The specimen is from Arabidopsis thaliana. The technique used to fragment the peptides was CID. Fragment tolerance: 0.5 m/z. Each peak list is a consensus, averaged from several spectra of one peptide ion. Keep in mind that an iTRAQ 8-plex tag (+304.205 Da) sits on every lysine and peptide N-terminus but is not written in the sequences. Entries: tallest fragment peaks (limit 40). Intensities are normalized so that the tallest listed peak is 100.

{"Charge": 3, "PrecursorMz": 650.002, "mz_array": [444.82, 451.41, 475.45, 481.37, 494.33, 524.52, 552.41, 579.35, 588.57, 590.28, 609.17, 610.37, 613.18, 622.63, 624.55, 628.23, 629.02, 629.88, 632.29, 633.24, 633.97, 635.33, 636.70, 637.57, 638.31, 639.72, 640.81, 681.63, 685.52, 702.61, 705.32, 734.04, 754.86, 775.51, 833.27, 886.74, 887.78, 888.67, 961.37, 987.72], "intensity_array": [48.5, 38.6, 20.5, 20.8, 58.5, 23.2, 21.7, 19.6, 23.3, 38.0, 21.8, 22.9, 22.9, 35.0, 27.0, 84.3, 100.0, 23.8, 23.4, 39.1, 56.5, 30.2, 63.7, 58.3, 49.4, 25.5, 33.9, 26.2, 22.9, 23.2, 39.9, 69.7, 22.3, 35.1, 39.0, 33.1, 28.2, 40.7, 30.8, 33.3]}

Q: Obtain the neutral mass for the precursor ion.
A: Computed: 1946.984 Da. Method: (m/z − 1.00728) × 3.

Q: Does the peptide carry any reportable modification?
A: No, nothing to report.

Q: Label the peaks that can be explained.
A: 475.45: y5, 590.28: y6, 705.32: y7, 833.27: y8, 961.37: y9, 481.37: y9++, 775.51: b4, 888.67: b5, 987.72: b6, 622.63: b8++

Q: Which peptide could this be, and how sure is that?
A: EVEILVQQDDGGGER (0.99)

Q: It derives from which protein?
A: ABC transporter F family member 1 (ABCF1, Q9FJH6), residues 158 to 172.

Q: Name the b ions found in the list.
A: b4, b5, b6 and b8.

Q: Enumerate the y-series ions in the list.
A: y5, y6, y7, y8 and y9.

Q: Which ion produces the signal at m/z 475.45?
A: The ion observed at m/z 475.45 is y5. It represents the last 5 residues (GGGER), charge 1+.